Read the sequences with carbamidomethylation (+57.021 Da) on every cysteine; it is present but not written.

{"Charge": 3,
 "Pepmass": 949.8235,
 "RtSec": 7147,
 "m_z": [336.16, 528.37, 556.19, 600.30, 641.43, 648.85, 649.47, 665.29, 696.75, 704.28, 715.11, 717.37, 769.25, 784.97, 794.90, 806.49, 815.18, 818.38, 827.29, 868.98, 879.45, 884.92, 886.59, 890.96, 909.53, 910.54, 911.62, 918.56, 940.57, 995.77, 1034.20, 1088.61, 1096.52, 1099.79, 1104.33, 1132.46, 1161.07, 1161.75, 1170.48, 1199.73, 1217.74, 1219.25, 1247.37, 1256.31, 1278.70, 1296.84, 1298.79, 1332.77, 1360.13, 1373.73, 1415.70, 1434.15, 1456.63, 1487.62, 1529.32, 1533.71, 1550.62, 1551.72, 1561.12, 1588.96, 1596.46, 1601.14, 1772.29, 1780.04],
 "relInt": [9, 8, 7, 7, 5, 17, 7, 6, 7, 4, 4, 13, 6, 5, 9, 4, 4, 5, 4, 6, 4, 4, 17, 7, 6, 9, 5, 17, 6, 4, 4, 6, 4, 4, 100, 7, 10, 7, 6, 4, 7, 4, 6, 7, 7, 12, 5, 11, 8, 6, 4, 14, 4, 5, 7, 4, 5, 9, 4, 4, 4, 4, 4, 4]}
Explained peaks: 528.37 [b4+] | 641.43 [b5+] | 648.85 [y12++] | 918.56 [y8+] | 1104.33 [y20++] | 1161.07 [y21++] | 1199.73 [y11+] | 1278.70 [b11+] | 1296.84 [y12+] | 1373.73 [b12-H2O+] | 1456.63 [y13+] | 1551.72 [b13+] | 1780.04 [y16+]
Likeliest peptide: [Formyl]-WSPELPVCAPIICPPPSIPTFATLR
Reliability: weak
Measured neutral mass: 2846.449 Da

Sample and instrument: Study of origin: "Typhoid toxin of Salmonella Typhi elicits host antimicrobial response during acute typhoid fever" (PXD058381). This one is from Homo sapiens. The sample: material: blood plasma, immunodepleted of 14 abundant proteins. Proteolysis was carried out with trypsin. Spectra were recorded on LTQ Orbitrap Elite using CID fragmentation. Expect fragment mass errors of up to 0.5 m/z.